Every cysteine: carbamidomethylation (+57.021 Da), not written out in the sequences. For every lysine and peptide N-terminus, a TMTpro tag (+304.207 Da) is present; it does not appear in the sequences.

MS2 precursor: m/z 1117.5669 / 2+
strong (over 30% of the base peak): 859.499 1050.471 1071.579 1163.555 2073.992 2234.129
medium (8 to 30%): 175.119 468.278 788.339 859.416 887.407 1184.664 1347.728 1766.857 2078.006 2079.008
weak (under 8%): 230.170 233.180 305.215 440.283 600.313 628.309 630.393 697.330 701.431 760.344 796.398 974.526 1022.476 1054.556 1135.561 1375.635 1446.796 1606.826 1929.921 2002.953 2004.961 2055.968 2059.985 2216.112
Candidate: YCCVYLPDGTASLALAR
Estimated probability: 99%
Not ruled out: nothing close
Mass error: -0.2 ppm
Matched intensity: 82%
Bonds covered: 11 of 16
From protein: Regulator of G-protein signaling 14 (Rgs14, O08773)
Organism: Rattus norvegicus
Residues whose order the peaks leave open: G9-T10, S12-A16
Peak labels: y1 (175.119), y6 (630.393), y7 (701.431), y9 (859.499), y10 (974.526), y11 (1071.579), y12 (1184.664), y13 (1347.728), y14 (1446.796), y15 (1606.826), y16 (1766.857), b1 (468.278), b2 (628.309), b3 (788.339), b4 (887.407), b5 (1050.471), b6 (1163.555), b8 (1375.635), y11-NH3 (1054.556), a1 (440.283), a2 (600.313), a3 (760.344), a4 (859.416), a5 (1022.476), a6 (1135.561), precursor (2234.129), whole tag (305.215)

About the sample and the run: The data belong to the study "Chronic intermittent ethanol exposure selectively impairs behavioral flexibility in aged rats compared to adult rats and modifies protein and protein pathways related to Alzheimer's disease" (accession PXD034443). The origin of the sample is Rattus norvegicus. Sample conditions: material: hippocampus; time: young adult (8 weeks old at start); tmt mix: ethanol gavage and water gavage rats; fraction: 6. Protease used: trypsin. Acquisition was done on Q Exactive HF.